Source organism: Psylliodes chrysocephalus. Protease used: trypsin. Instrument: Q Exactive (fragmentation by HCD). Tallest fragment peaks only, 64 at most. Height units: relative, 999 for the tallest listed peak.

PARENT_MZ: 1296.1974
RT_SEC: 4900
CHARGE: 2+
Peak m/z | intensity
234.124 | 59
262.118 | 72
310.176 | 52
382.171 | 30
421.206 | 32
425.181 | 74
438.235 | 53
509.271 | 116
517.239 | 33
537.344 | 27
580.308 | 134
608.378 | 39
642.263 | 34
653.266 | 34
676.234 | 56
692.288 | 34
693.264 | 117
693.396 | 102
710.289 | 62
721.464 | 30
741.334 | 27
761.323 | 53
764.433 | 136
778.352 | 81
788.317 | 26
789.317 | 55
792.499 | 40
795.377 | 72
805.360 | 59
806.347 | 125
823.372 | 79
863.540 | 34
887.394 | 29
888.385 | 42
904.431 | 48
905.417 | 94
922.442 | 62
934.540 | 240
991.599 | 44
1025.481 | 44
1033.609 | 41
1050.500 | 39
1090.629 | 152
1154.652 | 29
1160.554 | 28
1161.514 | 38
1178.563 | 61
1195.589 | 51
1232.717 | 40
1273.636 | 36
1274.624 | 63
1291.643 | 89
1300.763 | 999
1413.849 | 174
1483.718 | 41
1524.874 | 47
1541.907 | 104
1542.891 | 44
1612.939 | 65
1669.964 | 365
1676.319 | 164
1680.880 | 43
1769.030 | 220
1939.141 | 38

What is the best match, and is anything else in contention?
NFYGGNGIVGAQIPLGVGIALAAQYK
Estimated probability: 99%
Next best: none close

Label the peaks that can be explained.
y2 (310.176), y3 (438.235), y4 (509.271), y5 (580.308), y6 (693.396), y7 (764.433), y9 (934.540), y10 (1033.609), y11 (1090.629), y13 (1300.763), y14 (1413.849), y15 (1541.907), y16 (1612.939), y17 (1669.964), y18 (1769.030), y20 (1939.141), b2 (262.118), b3 (425.181), b6 (653.266), b7 (710.289), b8 (823.372), b9 (922.442), b11 (1050.500), b12 (1178.563), b13 (1291.643), y3-NH3 (421.206), y15-NH3 (1524.874), b7-NH3 (693.264), b8-H2O (805.360), b8-NH3 (806.347), b9-H2O (904.431), b9-NH3 (905.417), b12-H2O (1160.554), b13-H2O (1273.636), b13-NH3 (1274.624), a2 (234.124), a8 (795.377), int PLGVGI (537.344)

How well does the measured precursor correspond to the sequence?
The theoretical m/z is 1296.2027, which gives an error of -4.1 ppm.

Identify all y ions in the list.
y2, y3, y4, y5, y6, y7, y9, y10, y11, y13, y14, y15, y16, y17, y18 and y20.

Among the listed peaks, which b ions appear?
b2, b3, b6, b7, b8, b9, b11, b12 and b13.

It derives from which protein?
Pyruvate dehydrogenase E1 component subunit alpha (PSYICH_LOCUS2013, A0A9P0CGI7), residues 158 to 183.